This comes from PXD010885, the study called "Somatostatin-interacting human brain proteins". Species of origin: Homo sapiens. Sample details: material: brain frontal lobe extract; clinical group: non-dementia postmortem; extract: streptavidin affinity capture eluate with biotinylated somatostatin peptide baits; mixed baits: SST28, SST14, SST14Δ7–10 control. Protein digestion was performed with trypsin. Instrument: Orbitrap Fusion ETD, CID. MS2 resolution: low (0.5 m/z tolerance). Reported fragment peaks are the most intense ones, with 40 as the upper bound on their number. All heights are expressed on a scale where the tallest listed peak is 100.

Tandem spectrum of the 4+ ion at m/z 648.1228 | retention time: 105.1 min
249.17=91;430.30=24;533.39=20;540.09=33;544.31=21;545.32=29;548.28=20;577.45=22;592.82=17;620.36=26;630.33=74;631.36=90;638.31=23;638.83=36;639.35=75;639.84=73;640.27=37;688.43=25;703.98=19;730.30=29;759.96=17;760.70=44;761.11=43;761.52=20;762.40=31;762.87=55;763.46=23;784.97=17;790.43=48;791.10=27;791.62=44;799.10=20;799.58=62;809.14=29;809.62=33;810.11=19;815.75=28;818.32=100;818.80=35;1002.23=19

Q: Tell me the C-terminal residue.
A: R (arginine).

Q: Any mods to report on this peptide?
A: Affirmative: an iTRAQ 8-plex tag on K6 and an iTRAQ 8-plex tag on K9.

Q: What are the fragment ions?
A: 759.96 y10++; 761.11 y14+++; 818.32 y16+++; 592.82 b8++; 809.14 b9++; 577.45 b10+++; 730.30 b14+++

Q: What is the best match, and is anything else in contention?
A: HGDSLK[+304.2054]EIK[+304.2054]IEISELNR 95%

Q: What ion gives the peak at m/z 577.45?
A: The ion b10+++ accounts for m/z 577.45: the first 10 residues (HGDSLKEIKI), charge 3+.

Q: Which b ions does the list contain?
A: b8, b9, b10 and b14.